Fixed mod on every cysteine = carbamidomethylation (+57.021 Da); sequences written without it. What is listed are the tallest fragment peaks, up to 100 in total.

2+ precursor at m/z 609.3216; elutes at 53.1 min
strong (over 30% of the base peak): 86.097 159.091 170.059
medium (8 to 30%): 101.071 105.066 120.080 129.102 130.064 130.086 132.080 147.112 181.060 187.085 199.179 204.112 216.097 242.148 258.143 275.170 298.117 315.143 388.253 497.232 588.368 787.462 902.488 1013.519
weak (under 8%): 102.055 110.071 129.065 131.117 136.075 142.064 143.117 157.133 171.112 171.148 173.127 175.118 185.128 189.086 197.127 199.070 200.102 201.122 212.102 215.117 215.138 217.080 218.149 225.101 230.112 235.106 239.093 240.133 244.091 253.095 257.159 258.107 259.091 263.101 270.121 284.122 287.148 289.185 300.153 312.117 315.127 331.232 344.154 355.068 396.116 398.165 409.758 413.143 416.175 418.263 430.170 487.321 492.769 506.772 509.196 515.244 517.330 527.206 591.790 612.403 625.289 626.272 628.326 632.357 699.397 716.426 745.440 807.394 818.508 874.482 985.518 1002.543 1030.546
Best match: SQQELDVSLAK
How sure: 99%
Mods: none
Calculated mass: 1216.6299 Da
Error: -1.1 ppm
Explained intensity: 23%
Cleavages seen: 9 of 10
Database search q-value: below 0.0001
Order not fixed by the main ion series: S1-Q2
Ions assigned: 147.112 is y1; 218.149 is y2; 331.232 is y3; 418.263 is y4; 517.330 is y5; 632.357 is y6; 745.440 is y7; 874.482 is y8; 1002.543 is y9; 216.097 is b2; 344.154 is b3; 129.102 is y1-H2O; 130.086 is y1-NH3; 201.122 is y2-NH3; 985.518 is y9-NH3; 492.769 is y9-H2O 2+; 199.070 is b2-NH3; 86.097 is imm L/I; 101.071 is imm Q; 102.055 is imm E
Probable second peptide in the scan: WQDAQTVLQK, charge 2, m/z 608.82; its peaks: 275.170 is y2; 315.143 is b2; 388.253 is y3; 430.170 is b3; 487.321 is y4; 588.368 is y5; 716.426 is y6; 787.462 is y7; 902.488 is y8; 1030.546 is y9

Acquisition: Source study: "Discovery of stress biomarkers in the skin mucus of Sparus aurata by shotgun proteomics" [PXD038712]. The sample was taken from Sparus aurata. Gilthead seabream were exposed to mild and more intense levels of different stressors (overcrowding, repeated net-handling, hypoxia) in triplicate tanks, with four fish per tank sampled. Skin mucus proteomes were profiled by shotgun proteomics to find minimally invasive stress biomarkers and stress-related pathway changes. Sample details: material: skin mucus; treatment: repeated net-handling. The protease used was trypsin. The peptides were measured on Q Exactive.